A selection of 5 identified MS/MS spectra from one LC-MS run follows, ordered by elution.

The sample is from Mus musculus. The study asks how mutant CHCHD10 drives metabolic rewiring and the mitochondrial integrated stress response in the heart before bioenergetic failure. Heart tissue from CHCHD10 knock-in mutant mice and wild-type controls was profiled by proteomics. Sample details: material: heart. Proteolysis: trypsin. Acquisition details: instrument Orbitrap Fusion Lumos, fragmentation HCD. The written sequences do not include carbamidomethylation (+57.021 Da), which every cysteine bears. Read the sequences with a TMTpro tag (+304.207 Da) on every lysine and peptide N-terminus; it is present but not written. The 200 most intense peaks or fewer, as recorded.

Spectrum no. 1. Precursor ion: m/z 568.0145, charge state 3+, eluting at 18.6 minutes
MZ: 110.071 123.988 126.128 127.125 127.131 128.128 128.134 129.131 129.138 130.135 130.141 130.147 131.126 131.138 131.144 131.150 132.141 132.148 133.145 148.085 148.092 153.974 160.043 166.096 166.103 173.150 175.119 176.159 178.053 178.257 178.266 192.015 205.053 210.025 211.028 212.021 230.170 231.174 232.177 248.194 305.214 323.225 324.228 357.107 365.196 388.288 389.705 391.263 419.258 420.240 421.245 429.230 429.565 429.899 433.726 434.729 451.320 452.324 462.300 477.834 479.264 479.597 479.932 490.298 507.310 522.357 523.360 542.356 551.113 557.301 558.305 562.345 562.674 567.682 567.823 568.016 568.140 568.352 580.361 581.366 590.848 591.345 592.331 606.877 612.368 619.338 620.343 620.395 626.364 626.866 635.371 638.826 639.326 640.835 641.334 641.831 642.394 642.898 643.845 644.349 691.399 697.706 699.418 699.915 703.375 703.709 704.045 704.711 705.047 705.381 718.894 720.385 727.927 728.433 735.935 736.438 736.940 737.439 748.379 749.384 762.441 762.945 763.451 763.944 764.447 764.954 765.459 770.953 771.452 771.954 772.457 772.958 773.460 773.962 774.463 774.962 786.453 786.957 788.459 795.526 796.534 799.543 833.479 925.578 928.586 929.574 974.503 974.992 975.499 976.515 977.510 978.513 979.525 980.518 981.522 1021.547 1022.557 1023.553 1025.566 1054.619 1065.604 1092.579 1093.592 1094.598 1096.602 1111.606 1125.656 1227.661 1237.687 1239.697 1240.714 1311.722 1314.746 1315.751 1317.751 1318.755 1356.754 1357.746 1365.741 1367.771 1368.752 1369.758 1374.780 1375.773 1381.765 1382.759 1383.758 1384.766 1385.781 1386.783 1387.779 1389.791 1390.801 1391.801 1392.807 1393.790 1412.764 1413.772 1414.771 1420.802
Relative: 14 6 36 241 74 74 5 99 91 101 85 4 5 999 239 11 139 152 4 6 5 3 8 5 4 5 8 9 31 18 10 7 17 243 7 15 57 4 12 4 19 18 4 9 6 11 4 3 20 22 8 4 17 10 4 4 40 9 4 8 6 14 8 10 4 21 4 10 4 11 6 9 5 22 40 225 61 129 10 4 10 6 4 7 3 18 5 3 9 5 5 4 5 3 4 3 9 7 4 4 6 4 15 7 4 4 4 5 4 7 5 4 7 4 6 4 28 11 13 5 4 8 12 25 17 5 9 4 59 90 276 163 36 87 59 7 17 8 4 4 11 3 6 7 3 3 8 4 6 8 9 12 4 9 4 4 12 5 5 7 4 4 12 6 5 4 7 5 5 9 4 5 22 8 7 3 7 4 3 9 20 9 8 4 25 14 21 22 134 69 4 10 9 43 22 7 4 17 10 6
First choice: NAEEKAK [90%]
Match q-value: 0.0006
Marked peaks: y1 at 451.32 | y2 at 522.36 | y3++ at 477.83 | y4++ at 542.36 | y5++ at 606.88 | y6++ at 642.39 | b1 at 419.26 | b2 at 490.30 | b3 at 619.34 | b4 at 748.38 | b5++ at 590.85 | b6++ at 626.36 | a1 at 391.26 | a2 at 462.30 | a4 at 720.39 | prec-NH3+++ at 562.35 | prec+++ at 568.02 | intact tag at 305.21 | reporter ion at 126.13 | reporter ion at 127.13 | reporter ion at 127.13 | reporter ion at 128.13 | reporter ion at 128.13 | reporter ion at 129.13 | reporter ion at 129.14 | reporter ion at 130.14 | reporter ion at 130.14 | reporter ion at 130.15 | reporter ion at 131.14 | reporter ion at 131.14 | reporter ion at 131.15 | reporter ion at 132.14 | reporter ion at 132.15 | reporter ion at 133.15 | y1 isotope at 452.32 | y2 isotope at 523.36 | prec-NH3+++ isotope at 562.67 | prec+++ isotope at 568.35 | b5++ isotope at 591.35 | b3 isotope at 620.34 | b6++ isotope at 626.87 | y6++ isotope at 642.90 | b4 isotope at 749.38

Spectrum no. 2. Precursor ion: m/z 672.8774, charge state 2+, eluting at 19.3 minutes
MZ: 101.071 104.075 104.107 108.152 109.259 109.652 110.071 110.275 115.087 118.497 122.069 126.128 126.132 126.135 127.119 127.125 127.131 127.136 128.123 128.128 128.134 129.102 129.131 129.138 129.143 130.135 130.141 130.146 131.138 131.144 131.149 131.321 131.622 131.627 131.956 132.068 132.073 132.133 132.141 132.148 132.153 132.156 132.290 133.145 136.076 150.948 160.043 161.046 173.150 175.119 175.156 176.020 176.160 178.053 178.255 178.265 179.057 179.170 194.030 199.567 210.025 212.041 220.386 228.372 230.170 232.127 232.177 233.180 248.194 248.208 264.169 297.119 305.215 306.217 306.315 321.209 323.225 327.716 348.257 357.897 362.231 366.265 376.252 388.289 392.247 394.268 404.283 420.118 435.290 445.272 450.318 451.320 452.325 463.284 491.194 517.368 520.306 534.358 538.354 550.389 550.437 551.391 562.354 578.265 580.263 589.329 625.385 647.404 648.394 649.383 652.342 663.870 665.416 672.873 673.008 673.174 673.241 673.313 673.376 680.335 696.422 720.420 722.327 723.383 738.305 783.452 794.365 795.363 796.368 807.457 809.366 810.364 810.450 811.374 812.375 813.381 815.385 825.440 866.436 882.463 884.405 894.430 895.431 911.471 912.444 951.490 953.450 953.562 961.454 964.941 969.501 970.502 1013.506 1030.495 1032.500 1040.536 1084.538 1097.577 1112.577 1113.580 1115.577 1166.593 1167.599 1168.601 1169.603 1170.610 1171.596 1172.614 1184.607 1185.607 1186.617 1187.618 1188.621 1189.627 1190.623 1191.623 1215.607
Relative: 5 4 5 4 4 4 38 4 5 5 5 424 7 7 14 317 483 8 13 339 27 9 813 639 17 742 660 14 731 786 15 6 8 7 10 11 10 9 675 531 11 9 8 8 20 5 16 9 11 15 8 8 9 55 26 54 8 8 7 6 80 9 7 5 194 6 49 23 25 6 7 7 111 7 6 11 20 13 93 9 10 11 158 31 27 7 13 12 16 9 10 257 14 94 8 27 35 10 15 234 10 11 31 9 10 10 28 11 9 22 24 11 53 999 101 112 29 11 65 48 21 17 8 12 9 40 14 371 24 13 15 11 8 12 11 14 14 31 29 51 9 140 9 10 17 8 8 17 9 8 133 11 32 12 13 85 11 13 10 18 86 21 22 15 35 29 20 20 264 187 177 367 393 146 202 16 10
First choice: ASGCDVK [99%]
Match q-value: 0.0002
From protein: AHNAK nucleoprotein (Ahnak, E9Q616)
Marked peaks: y1 at 451.32 | y2 at 550.39 | y3 at 665.42 | y4 at 825.44 | y5 at 882.46 | y6 at 969.50 | b1 at 376.25 | b2 at 463.28 | b3 at 520.31 | b4 at 680.34 | b5 at 795.36 | b6 at 894.43 | y3-H2O at 647.40 | y3-NH3 at 648.39 | y6-H2O at 951.49 | b2-H2O at 445.27 | a1 at 348.26 | a2 at 435.29 | a4 at 652.34 | a6 at 866.44 | prec-H2O++ at 663.87 | prec++ at 672.87 | internal-SGCD at 420.12 | intact tag at 305.22 | reporter ion at 126.13 | reporter ion at 126.13 | reporter ion at 126.14 | reporter ion at 127.12 | reporter ion at 127.13 | reporter ion at 127.13 | reporter ion at 127.14 | reporter ion at 128.12 | reporter ion at 128.13 | reporter ion at 128.13 | reporter ion at 129.13 | reporter ion at 129.14 | reporter ion at 129.14 | reporter ion at 130.14 | reporter ion at 130.14 | reporter ion at 130.15 | reporter ion at 131.14 | reporter ion at 131.14 | reporter ion at 131.15 | reporter ion at 132.13 | reporter ion at 132.14 | reporter ion at 132.15 | reporter ion at 132.15 | reporter ion at 133.15 | intact tag isotope at 306.22 | y1 isotope at 452.33 | y2 isotope at 551.39 | b5 isotope at 796.37 | b6 isotope at 895.43 | y6 isotope at 970.50
Further peaks fit a co-eluting peptide: SAVSASSK (2+, m/z 672.90): y2 at 538.35 | b3 at 562.35 | y3 at 625.39 | b4 at 649.38 | y4 at 696.42 | b5 at 720.42 | y5 at 783.45 | b6 at 807.46 | y7 at 953.56

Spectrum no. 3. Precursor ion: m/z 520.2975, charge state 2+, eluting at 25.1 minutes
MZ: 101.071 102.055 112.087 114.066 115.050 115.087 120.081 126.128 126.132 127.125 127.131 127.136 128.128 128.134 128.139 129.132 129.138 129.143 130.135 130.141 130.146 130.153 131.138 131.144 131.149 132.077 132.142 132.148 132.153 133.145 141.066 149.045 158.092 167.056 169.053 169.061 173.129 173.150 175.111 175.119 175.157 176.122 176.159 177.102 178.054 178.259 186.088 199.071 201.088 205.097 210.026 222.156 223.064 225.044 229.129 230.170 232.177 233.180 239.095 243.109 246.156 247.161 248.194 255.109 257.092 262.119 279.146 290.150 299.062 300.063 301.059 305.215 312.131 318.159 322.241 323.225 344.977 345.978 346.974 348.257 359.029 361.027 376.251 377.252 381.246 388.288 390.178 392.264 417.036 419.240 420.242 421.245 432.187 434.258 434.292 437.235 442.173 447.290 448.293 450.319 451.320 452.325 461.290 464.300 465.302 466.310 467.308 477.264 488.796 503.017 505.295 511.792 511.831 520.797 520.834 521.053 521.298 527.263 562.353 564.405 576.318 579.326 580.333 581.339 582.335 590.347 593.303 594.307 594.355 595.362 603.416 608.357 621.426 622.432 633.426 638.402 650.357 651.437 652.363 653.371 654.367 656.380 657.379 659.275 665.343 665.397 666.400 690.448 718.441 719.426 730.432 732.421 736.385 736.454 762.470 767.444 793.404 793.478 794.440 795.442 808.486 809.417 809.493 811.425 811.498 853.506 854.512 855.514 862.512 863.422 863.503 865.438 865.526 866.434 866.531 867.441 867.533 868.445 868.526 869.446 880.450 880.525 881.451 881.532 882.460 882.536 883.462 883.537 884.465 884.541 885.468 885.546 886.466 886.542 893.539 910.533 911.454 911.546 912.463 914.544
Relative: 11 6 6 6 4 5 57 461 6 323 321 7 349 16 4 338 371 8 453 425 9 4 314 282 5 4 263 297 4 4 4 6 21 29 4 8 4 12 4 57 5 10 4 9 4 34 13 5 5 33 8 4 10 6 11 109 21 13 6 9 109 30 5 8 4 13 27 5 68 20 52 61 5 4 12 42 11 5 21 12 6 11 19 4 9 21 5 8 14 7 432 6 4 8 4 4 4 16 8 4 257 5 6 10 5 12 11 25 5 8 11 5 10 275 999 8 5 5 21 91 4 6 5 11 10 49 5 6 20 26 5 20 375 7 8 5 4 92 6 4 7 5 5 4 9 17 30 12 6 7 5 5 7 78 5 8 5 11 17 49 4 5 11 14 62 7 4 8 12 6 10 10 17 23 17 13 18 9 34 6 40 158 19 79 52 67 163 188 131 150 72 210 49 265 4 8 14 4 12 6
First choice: AAFAEAR [90%]
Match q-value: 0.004
From protein: Nexilin (Nexn, Q7TPW1)
Marked peaks: y1 at 175.12 | y2 at 246.16 | y5 at 593.30 | b1 at 376.25 | b2 at 447.29 | b3 at 594.36 | b4 at 665.40 | b5 at 794.44 | y1-NH3 at 158.09 | y2-NH3 at 229.13 | a1 at 348.26 | imm E at 102.06 | imm R-NH3 at 112.09 | imm F at 120.08 | intact tag at 305.22 | reporter ion at 126.13 | reporter ion at 126.13 | reporter ion at 127.13 | reporter ion at 127.13 | reporter ion at 127.14 | reporter ion at 128.13 | reporter ion at 128.13 | reporter ion at 128.14 | reporter ion at 129.13 | reporter ion at 129.14 | reporter ion at 129.14 | reporter ion at 130.14 | reporter ion at 130.14 | reporter ion at 130.15 | reporter ion at 131.14 | reporter ion at 131.14 | reporter ion at 131.15 | reporter ion at 132.14 | reporter ion at 132.15 | reporter ion at 132.15 | reporter ion at 133.15 | y1 isotope at 176.12 | y2 isotope at 247.16 | b1 isotope at 377.25 | b2 isotope at 448.29

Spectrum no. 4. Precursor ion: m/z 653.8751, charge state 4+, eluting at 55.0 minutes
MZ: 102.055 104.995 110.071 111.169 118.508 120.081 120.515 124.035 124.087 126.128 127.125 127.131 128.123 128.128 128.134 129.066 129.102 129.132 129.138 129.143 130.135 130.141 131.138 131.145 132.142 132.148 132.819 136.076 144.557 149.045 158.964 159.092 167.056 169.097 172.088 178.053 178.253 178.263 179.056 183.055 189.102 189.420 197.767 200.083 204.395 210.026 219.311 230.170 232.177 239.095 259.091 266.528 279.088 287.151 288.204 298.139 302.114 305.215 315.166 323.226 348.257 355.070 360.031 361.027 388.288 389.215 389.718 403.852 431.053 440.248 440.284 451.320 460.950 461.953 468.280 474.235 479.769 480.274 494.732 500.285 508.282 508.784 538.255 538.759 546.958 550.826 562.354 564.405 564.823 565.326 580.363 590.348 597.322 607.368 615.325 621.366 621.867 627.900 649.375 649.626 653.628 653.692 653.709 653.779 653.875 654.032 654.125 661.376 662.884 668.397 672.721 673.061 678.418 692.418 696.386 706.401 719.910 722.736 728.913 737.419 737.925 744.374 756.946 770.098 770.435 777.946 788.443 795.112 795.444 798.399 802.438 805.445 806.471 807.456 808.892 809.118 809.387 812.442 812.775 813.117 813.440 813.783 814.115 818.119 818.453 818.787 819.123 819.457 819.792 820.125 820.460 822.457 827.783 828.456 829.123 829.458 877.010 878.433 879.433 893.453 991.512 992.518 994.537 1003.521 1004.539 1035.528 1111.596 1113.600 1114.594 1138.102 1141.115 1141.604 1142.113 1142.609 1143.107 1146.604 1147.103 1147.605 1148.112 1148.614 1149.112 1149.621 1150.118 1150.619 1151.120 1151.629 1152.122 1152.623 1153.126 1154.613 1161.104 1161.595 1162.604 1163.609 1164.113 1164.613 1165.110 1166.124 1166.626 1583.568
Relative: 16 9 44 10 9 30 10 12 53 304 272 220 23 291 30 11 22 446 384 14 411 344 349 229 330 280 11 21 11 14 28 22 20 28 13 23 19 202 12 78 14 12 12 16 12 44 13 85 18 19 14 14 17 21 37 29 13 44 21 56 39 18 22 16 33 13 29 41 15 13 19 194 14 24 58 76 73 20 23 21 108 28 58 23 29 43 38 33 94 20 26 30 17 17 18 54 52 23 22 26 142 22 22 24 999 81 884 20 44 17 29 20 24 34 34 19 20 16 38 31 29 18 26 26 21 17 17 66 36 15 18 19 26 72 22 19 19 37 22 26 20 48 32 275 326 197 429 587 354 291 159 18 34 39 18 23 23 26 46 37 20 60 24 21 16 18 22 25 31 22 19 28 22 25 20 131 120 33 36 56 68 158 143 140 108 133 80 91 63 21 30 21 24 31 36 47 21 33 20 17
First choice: YEVFRTEEEEKIK [99%]
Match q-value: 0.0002
Marked peaks: y1 at 451.32 | y2 at 564.41 | y5++ at 627.90 | y6++ at 692.42 | y6+++ at 461.95 | y7++ at 756.95 | y8++ at 807.46 | y11+++ at 672.72 | b1 at 468.28 | b2 at 597.32 | b3 at 696.39 | b5++ at 500.29 | b7++ at 615.33 | b9++ at 744.37 | b10++ at 808.89 | y9-NH3++ at 877.01 | a1 at 440.28 | a3 at 668.40 | prec-H2O++++ at 649.38 | prec-NH3++++ at 649.63 | prec++++ at 653.88 | imm E at 102.06 | imm F at 120.08 | imm Y at 136.08 | intact tag at 305.22 | reporter ion at 126.13 | reporter ion at 127.13 | reporter ion at 127.13 | reporter ion at 128.12 | reporter ion at 128.13 | reporter ion at 128.13 | reporter ion at 129.13 | reporter ion at 129.14 | reporter ion at 129.14 | reporter ion at 130.14 | reporter ion at 130.14 | reporter ion at 131.14 | reporter ion at 131.15 | reporter ion at 132.14 | reporter ion at 132.15 | prec++++ isotope at 654.13 | y11+++ isotope at 673.06 | b10++ isotope at 809.39

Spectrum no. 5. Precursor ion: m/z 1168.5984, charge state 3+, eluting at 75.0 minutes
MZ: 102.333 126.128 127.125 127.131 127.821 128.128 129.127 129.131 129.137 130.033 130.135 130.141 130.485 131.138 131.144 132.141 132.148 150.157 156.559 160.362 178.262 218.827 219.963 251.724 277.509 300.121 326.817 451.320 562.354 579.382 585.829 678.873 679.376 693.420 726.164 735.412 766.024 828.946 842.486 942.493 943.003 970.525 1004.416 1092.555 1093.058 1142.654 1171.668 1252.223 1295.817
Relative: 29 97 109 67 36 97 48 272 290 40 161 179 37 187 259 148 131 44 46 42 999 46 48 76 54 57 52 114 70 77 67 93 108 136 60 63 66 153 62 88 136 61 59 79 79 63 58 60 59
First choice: QRPGQGLEWIGEIDPSDSYTNYNQK [90%]
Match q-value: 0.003
Marked peaks: y1 at 451.32 | y2 at 579.38 | y3 at 693.42 | y5 at 970.53 | b8++ at 585.83 | b9++ at 678.87 | b10++ at 735.41 | b14++ at 942.49 | y2-NH3 at 562.35 | internal-DPS at 300.12 | reporter ion at 126.13 | reporter ion at 127.13 | reporter ion at 127.13 | reporter ion at 128.13 | reporter ion at 129.13 | reporter ion at 129.13 | reporter ion at 129.14 | reporter ion at 130.14 | reporter ion at 130.14 | reporter ion at 131.14 | reporter ion at 131.14 | reporter ion at 132.14 | reporter ion at 132.15 | b9++ isotope at 679.38 | b14++ isotope at 943.00